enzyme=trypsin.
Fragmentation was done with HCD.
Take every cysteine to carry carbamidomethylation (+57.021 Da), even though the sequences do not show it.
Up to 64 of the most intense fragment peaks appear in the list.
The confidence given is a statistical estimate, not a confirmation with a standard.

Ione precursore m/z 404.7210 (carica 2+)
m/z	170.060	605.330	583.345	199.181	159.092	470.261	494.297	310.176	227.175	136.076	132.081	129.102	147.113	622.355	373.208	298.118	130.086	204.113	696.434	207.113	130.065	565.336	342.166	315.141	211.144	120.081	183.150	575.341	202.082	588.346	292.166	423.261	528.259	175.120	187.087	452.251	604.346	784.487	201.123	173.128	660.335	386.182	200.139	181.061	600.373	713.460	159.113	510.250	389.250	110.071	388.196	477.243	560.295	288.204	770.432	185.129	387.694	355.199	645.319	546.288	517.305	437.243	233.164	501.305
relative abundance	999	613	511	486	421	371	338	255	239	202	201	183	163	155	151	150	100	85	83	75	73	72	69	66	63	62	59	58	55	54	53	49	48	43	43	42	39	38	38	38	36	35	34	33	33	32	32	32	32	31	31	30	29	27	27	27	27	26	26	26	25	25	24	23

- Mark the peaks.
  y(1) +K 147.113
y(2) +Y 310.176
y(3) +I 423.261
y(4) +A 494.297
y(5) +Q 622.355
b(2) +WQ 315.141
b(3) +A 386.182
y(1)-H2O 129.102
y(1)-NH3 130.086
y(2)-H2O 292.166
y(5)-NH3 605.330
b(2)-NH3 298.118
imm(Y) 136.076
imm(W) 159.092

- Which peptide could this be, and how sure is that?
    WQAIYK | 0.99

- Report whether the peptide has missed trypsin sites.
  No, none.

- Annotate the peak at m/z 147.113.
  At m/z 147.113 the ion is y(1), which denotes the last residue (K), charge 1+.

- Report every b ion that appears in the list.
  b2 and b3.

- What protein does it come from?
  Calpain small subunit 1 (CAPNS1, P04632), residues 174 to 179.